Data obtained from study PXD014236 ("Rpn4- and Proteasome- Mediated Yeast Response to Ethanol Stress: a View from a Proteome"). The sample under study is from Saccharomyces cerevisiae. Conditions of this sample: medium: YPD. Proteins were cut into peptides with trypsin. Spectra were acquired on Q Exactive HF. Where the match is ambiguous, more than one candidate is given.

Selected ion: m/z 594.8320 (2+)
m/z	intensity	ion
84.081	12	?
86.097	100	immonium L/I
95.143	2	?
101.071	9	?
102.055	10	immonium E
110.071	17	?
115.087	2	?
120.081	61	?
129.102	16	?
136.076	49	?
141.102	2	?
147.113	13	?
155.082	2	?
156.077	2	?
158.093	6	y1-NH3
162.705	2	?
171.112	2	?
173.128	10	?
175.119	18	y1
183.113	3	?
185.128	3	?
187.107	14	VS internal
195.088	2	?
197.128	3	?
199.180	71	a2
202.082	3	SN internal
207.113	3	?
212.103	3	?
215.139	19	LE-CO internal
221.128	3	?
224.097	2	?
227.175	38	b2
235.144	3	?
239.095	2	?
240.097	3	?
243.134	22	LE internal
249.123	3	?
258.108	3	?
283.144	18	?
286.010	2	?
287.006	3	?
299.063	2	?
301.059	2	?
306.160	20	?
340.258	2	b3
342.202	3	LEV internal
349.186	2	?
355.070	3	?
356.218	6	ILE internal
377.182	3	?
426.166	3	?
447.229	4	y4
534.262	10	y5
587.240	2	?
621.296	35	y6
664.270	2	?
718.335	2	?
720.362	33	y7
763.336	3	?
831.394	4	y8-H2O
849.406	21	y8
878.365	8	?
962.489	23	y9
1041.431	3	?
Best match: LILEVSSSNAR
P(correct): 99%
Mods: none | Precursor error: -1.3 ppm | Intensity explained: 58% | Cleavages seen: 7 of 10 | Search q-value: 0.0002 | From protein: Nuclear polyadenylated RNA-binding protein 3 (NAB3, P38996) | Species: Saccharomyces cerevisiae | Neutral mass: 1187.649 Da